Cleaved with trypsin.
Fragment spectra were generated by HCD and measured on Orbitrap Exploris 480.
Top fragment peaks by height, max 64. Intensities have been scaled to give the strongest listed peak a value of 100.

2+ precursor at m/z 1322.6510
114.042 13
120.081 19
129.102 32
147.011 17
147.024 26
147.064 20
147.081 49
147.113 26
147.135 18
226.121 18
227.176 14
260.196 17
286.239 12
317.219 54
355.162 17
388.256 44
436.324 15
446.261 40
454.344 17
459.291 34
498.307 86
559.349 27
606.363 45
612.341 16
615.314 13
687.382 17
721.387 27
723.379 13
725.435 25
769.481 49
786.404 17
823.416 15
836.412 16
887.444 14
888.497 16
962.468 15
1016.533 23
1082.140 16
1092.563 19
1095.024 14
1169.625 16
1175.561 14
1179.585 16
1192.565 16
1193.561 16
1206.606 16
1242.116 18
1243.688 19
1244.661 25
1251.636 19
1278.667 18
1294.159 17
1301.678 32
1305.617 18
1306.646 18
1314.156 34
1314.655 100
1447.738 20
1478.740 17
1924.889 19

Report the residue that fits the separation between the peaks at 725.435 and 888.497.
The difference is 163.062, which corresponds to tyrosine (Y), residue mass 163.063.

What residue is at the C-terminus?
Lysine (K).

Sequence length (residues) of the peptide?
A total of 23 residues.

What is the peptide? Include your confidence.
RLLDNLYQNLGFTEMDDFAAGIK [90%]

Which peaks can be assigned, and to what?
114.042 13 ?
120.081 19 imm(F)
129.102 32 y1-H2O
147.011 17 ?
147.024 26 ?
147.064 20 ?
147.081 49 ?
147.113 26 y1
147.135 18 ?
226.121 18 ?
227.176 14 ?
260.196 17 y2
286.239 12 ?
317.219 54 y3
355.162 17 ?
388.256 44 y4
436.324 15 ?
446.261 40 ?
454.344 17 ?
459.291 34 y5
498.307 86 b4
559.349 27 ?
606.363 45 y6
612.341 16 b5
615.314 13 ?
687.382 17 ?
721.387 27 y7
723.379 13 ?
725.435 25 b6
769.481 49 ?
786.404 17 ?
823.416 15 ?
836.412 16 y8
887.444 14 ?
888.497 16 b7
962.468 15 b16 2+
1016.533 23 b8
1082.140 16 ?
1092.563 19 ?
1095.024 14 ?
1169.625 16 ?
1175.561 14 ?
1179.585 16 ?
1192.565 16 ?
1193.561 16 ?
1206.606 16 ?
1242.116 18 ?
1243.688 19 b10
1244.661 25 ?
1251.636 19 ?
1278.667 18 ?
1294.159 17 ?
1301.678 32 ?
1305.617 18 ?
1306.646 18 ?
1314.156 34 precursor-NH3 2+
1314.655 100 precursor-NH3 2+ iso1
1447.738 20 ?
1478.740 17 ?
1924.889 19 ?

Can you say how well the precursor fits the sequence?
The m/z should be 1322.6574 in theory, so the error is -4.9 ppm.